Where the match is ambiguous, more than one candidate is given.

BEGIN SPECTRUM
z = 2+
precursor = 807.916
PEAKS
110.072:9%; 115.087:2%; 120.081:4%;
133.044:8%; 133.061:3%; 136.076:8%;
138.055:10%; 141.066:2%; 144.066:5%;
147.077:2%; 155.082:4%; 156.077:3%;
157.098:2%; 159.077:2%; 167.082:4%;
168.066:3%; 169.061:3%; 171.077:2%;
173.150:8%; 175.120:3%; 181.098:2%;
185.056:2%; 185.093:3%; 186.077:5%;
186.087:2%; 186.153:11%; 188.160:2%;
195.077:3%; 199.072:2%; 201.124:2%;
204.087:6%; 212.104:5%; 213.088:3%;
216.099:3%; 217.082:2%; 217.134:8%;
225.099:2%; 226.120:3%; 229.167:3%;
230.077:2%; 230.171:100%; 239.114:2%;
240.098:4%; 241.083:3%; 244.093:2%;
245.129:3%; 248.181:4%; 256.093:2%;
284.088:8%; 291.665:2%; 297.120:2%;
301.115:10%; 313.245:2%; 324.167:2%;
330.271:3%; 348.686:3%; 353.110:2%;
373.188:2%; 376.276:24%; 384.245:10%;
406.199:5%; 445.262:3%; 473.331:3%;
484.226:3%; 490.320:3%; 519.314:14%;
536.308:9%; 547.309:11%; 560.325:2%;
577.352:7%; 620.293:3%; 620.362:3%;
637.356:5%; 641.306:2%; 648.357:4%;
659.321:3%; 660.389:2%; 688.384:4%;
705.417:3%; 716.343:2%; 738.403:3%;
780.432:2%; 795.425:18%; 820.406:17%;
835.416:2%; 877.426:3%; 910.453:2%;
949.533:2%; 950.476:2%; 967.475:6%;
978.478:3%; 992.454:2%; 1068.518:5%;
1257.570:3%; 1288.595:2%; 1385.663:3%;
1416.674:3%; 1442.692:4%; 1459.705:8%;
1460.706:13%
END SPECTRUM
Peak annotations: 376.276 [y1 +K[+229.1629]], 536.308 [y2 +C[+57.0215]], 637.356 [y3 +T], 738.403 [y4 +T], 795.425 [y5 +G], 910.453 [y6 +N[+0.9840]], 967.475 [y7 +G], 1068.518 [y8 +T], 384.245 [b2 +[+229.1629]-PG], 547.309 [b3 +Y], 648.357 [b4 +T], 820.406 [b6 +GN[+0.9840]], 877.426 [b7 +G], 978.478 [b8 +T], 519.314 [a3], 620.362 [a4], 950.476 [a8], 230.077 [internal GN[+0.9840]G], 133.044 [imm(C(cam))], 136.076 [imm(Y)], 230.171 [tag ion]
Best hit: [+229.1629]-PGYTGN[+0.9840]GTTC[+57.0215]K[+229.1629] (prob. 0.99)
Formula: C63[13C]8H113N15[15N]2O23S
Theoretical neutral mass: 1613.8125 Da
Cleavages seen: 9 of 10
Protein match: Protein kinase C-binding protein NELL2 (Nell2, Q61220)
Residues: 515-525
Species: Mus musculus
Neutral mass: 1613.817 Da
Order taken from the database: P1-G2

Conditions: Species sampled: Mus musculus.